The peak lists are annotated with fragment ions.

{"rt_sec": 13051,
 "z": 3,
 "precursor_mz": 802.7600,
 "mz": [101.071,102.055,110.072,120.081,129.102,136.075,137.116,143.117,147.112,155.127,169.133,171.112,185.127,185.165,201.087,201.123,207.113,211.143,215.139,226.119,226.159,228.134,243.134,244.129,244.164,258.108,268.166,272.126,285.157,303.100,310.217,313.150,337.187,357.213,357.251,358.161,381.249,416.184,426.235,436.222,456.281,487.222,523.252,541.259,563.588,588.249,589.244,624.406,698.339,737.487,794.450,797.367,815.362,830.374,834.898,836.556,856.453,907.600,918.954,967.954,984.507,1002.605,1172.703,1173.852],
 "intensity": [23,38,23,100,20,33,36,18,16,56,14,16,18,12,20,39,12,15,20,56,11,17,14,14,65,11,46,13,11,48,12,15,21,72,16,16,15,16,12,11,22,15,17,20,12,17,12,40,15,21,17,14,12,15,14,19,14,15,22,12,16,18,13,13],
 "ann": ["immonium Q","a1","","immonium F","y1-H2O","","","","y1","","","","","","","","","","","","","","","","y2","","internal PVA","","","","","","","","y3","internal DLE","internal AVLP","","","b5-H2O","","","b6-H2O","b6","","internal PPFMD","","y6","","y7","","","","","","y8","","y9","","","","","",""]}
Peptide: EGPVASPPFMDLEQAVLPAVIPK isolated at M+1
ID confidence: about even
Alternatives: EGPVASPPFMDLEQ[Deamidated]AVLPAVIPK, less likely
Source protein: Serine/threonine-protein kinase WNK1 (WNK1, Q9H4A3) | Organism: Homo sapiens

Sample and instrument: Sample origin: Homo sapiens. Recorded for this sample: material: formalin-fixed paraffin-embedded tumor tissue; clinical group: diffuse large B-cell lymphoma; mixed: patient tumor and super-SILAC cell line standard; extract: tryptic peptides, strong anion exchange fractionation. Digestion protease: trypsin. Which fragmentation method? HCD.